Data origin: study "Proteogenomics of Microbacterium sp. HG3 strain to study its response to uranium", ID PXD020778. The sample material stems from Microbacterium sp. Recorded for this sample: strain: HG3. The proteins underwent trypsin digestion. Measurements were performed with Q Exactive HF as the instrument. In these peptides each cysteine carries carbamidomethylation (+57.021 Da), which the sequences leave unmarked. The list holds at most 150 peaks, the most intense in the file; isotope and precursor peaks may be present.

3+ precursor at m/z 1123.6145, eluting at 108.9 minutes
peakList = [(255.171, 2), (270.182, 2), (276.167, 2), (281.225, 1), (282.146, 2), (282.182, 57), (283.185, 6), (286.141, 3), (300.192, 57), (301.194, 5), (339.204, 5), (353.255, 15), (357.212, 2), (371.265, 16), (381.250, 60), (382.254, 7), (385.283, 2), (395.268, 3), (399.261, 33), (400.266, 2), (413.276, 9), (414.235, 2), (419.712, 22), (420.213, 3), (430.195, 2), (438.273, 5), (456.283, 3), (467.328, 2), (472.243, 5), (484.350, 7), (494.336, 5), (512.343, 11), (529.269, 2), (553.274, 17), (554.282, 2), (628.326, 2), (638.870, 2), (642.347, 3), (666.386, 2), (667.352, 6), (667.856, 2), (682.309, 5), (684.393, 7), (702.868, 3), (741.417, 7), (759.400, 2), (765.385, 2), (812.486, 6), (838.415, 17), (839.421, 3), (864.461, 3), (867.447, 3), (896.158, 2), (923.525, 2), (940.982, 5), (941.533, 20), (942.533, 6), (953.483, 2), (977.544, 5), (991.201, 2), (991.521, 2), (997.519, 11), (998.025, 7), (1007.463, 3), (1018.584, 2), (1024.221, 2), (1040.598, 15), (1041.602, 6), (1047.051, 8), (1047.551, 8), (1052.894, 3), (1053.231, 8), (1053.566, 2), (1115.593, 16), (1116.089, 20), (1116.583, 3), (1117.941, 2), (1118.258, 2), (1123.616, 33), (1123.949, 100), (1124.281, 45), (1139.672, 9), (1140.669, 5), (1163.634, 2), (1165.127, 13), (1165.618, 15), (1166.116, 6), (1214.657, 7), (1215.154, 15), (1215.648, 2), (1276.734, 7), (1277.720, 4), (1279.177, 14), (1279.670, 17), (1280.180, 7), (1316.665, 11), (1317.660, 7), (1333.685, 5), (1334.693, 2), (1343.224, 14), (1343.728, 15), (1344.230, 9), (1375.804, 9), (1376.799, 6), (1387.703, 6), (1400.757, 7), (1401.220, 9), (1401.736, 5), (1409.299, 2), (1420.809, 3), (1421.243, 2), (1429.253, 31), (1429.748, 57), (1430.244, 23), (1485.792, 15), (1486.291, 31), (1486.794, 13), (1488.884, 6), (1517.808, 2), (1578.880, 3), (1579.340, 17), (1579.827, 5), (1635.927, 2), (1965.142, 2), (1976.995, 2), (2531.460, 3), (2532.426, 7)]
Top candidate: VLSVIGDKEVVHVLFSEIAPLVADREGGYTR (confident)
Mods: none | Molecular formula: C152H246N40O46 | Theoretical neutral mass: 3367.8140 Da | Error: +2.3 ppm | Intensity explained: 88% | Cleavages seen: 21 of 30 | Source protein: Large ribosomal subunit protein bL17 (rplQ, A0A4Y4B5E9) | Measured neutral mass: 3367.822 Da | Residues the ladder does not order: V1-L2, S16-E17, P20-D24, G27-Y29, T30-R31
Peak annotations: int. VIG at 270.182, y2 at 276.167, b3-H2O at 282.182, b3-H2O isotope at 283.185, int. IGD at 286.141, b3 at 300.192, b3 isotope at 301.194, int. KEV-H2O at 339.204, int. KEV at 357.212, a4 at 371.265, b4-H2O at 381.250, b4-H2O isotope at 382.254, int. IAPL at 395.268, b4 at 399.261, b4 isotope at 400.266, int. LSVI at 413.276, int. IGDK at 414.235, y7 2+ at 419.712, y7 2+ isotope at 420.213, int. GDKE at 430.195, int. KEVV at 456.283, int. DKEV at 472.243, a5 at 484.350, b5-H2O at 494.336, b5 at 512.343, y5 at 553.274, y5 isotope at 554.282, b12 2+ at 638.870, b7-H2O at 666.386, y12 2+ at 667.352, y12 2+ isotope at 667.856, y6 at 682.309, b7 at 684.393, y13 2+ at 702.868, y14 2+ at 759.400, b8 at 812.486, y7 at 838.415, y7 isotope at 839.421, y16 2+ at 867.447, b9-H2O at 923.525, y17 2+ at 940.982, b9 at 941.533, b9 isotope at 942.533, y18 2+ at 997.519, y18 2+ isotope at 998.025, y9-NH3 at 1007.463, b19 2+ at 1018.584, b10 at 1040.598, b10 isotope at 1041.602, y19 2+ at 1047.051, y19 2+ isotope at 1047.551, y29 3+ at 1052.894, y29 3+ isotope at 1053.231, y29 3+ 2nd isotope at 1053.566, y20 2+ at 1115.593, y20 2+ isotope at 1116.089, y20 2+ 2nd isotope at 1116.583, p-NH3 3+ at 1117.941, p 3+ at 1123.616, p 3+ isotope at 1123.949, p 3+ 2nd isotope at 1124.281, b11 at 1139.672, b11 isotope at 1140.669, y21 2+ at 1165.127, y22 2+ at 1214.657, y22 2+ isotope at 1215.154, y22 2+ 2nd isotope at 1215.648, b12 at 1276.734, y23 2+ at 1279.177, y23 2+ isotope at 1279.670, y23 2+ 2nd isotope at 1280.180, y12-NH3 at 1316.665, y12-NH3 isotope at 1317.660, y12 at 1333.685, y12 isotope at 1334.693, y24 2+ at 1343.224, y24 2+ isotope at 1343.728, y24 2+ 2nd isotope at 1344.230, b13 at 1375.804, b13 isotope at 1376.799, y13-NH3 at 1387.703, y25 2+ at 1400.757, y26 2+ at 1429.253, y26 2+ isotope at 1429.748, y26 2+ 2nd isotope at 1430.244, y27 2+ at 1485.792, y27 2+ isotope at 1486.291, y27 2+ 2nd isotope at 1486.794, b14 at 1488.884, y14 at 1517.808, b15 at 1635.927, b18 at 1965.142, y18-NH3 at 1976.995, b24 at 2531.460